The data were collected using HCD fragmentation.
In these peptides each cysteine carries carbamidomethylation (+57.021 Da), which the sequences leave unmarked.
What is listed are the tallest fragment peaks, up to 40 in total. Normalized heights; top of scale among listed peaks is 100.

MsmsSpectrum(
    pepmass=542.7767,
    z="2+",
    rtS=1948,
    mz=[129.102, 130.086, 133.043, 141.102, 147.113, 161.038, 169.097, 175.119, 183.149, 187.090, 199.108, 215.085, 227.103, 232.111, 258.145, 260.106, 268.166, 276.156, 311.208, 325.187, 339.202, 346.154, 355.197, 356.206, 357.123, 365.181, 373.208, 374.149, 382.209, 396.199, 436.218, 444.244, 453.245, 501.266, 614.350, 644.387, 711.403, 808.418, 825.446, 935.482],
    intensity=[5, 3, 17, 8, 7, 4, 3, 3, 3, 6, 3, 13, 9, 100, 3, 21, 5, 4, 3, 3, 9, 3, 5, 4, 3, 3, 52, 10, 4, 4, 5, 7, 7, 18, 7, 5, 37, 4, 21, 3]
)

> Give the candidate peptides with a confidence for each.
#1 CVNPLGAPEK [99%]

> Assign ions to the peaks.
y_1-18 = 129.102, y_1-17 = 130.086, a_1 = 133.043, internal-AP-28 = 141.102, y_1 = 147.113, internal-AP = 169.097, internal-PE-28 = 199.108, internal-PE = 227.103, a_2 = 232.111, y_2-18 = 258.145, b_2 = 260.106, internal-PLG = 268.166, y_2 = 276.156, internal-NPL = 325.187, internal-PLGA = 339.202, a_3 = 346.154, y_3-18 = 355.197, y_7^2 = 356.206, b_3-17 = 357.123, y_3 = 373.208, b_3 = 374.149, internal-NPLG = 382.209, y_4 = 444.244, y_5 = 501.266, y_6 = 614.350, y_7 = 711.403, y_8-17 = 808.418, y_8 = 825.446

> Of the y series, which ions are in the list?
y1, y2, y3, y4, y5, y6, y7 and y8.